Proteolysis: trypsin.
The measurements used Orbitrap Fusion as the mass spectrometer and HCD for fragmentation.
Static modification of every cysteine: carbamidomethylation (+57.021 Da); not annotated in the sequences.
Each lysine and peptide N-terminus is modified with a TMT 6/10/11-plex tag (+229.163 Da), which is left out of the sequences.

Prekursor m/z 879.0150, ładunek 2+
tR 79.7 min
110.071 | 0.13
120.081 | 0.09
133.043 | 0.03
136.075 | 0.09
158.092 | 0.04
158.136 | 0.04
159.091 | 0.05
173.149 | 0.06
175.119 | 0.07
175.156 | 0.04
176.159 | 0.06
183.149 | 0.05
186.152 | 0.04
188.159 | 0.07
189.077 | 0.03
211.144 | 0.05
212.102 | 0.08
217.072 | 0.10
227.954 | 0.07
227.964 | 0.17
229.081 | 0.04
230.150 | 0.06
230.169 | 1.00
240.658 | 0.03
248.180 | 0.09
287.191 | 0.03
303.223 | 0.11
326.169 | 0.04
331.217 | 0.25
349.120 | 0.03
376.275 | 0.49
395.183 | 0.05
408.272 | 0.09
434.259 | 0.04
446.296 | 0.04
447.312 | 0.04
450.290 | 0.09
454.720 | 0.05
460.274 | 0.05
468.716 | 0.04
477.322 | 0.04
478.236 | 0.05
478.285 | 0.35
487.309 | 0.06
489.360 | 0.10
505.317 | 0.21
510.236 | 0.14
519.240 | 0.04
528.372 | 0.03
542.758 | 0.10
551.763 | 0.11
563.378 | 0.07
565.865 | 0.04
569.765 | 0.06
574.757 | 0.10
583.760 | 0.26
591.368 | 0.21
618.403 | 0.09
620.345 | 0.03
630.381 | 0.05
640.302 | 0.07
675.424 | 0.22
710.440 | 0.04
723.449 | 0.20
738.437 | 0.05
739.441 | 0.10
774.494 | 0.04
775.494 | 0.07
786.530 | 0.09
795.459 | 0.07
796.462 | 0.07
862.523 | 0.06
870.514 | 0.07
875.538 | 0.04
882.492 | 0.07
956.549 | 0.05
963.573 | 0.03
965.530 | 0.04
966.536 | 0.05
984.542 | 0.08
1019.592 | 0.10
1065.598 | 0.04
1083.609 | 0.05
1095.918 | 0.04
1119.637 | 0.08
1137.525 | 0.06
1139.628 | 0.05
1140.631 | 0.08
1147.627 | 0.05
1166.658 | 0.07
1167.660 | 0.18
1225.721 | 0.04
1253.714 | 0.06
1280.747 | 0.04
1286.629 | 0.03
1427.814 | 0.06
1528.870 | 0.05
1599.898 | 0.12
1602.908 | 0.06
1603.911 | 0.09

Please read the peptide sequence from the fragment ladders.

In neutral form, the 2+ precursor at m/z 879.0150 has a mass of 1756.015 Da.

y series, read from the C-terminus, starting from water plus a proton (19.018):
y1 376.275: +357.257 = K(+229.16)
y2 505.317: +129.042 = E
y3 618.403: +113.086 = L/I
y4 675.424: +57.021 = G
y5 774.494: +99.070 = V
y6 875.538: +101.044 = T
y8 1019.592: +144.054 = a gap consistent with G + S
y9 1166.658: +147.066 = F
Step from the final y ion to the whole peptide (MH+): 590.36 = a gap of unknown composition

b series read N-terminus first; origin at a proton (1.007):
b1 331.217: +330.210 = T with the terminal +229.16
b2 478.285: +147.068 = F
b3 591.368: +113.083 = L/I
b4 738.437: +147.069 = F
b5 795.459: +57.022 = G
b6 882.492: +87.033 = S
b? 1139.628: +257.136 = a gap consistent with A + W, or R + T
What is left from the last b ion to MH+ less water: 599.38 = a gap of unknown composition

Peptide matched to the spectrum: TFIFGSTVGIEK, computed mass 1756.018 Da. The steps do not tell L from I, so the letters chosen there are not shown by the ladders.

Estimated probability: 99%
Annotated peaks: 120.081 [immonium F], 230.169 [whole tag], 303.223 [a1], 331.217 [b1], 376.275 [y1], 450.290 [a2], 460.274 [b2-18], 478.285 [b2], 487.309 [y2-18], 505.317 [y2], 563.378 [a3], 591.368 [b3], 618.403 [y3], 675.424 [y4], 710.440 [a4], 738.437 [b4], 774.494 [y5], 795.459 [b5], 796.462 [b5 iso1], 875.538 [y6], 882.492 [b6], 965.530 [b7-18], 966.536 [b7-18 iso1], 1019.592 [y8], 1139.628 [b9], 1166.658 [y9]